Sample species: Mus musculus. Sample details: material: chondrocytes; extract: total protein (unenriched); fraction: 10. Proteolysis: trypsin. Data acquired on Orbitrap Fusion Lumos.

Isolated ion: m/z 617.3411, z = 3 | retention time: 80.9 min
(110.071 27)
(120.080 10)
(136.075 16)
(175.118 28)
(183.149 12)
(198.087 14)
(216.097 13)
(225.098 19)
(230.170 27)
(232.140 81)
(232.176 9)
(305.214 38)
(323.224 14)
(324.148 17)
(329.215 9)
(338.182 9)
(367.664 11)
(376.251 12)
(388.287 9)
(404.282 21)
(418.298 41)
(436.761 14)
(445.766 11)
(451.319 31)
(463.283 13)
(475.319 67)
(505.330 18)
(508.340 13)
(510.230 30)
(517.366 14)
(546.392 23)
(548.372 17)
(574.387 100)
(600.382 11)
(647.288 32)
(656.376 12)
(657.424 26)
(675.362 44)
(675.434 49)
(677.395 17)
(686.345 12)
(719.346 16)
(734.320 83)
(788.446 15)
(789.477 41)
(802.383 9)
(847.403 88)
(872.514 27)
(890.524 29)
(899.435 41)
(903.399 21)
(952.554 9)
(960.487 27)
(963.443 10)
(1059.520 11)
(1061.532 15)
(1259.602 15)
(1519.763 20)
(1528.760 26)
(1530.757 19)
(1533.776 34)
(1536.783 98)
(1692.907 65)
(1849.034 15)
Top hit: [TMTpro]-LGVTNTIISHYDGR
Conf.: 99%
PTMs: a TMTpro tag on the N-terminus | Elemental formula: C75[13C]7H133N21[15N]2O25 | Calculated mass: 1849.0019 Da | Precursor error: -0.2 ppm | Cleavages seen: 12 of 13 | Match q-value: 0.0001 | Protein match: 28S rRNA (cytosine-C(5))-methyltransferase (Nop2, Q922K7) | Protein positions: 417-430 | Observed mass: 1849.001 Da | Order not fixed by the main ion series: Y11-D12
Ions assigned:
imm. H	110.071
imm. Y	136.075
y1+	175.118
internal TN-H2O	198.087
internal TN	216.097
internal SH	225.098
y2+	232.140
cleaved tag	305.214
y5++	324.148
internal ISH	338.182
y6++	367.664
b1+	418.298
b2+	475.319
y4+	510.230
a3+	546.392
b3+	574.387
y5+	647.288
b4-H2O+	657.424
b4+	675.434
y6+	734.320
b5+	789.477
y7+	847.403
b6-H2O+	872.514
b6+	890.524
y8+	960.487
y9+	1061.532
y11-NH3+	1259.602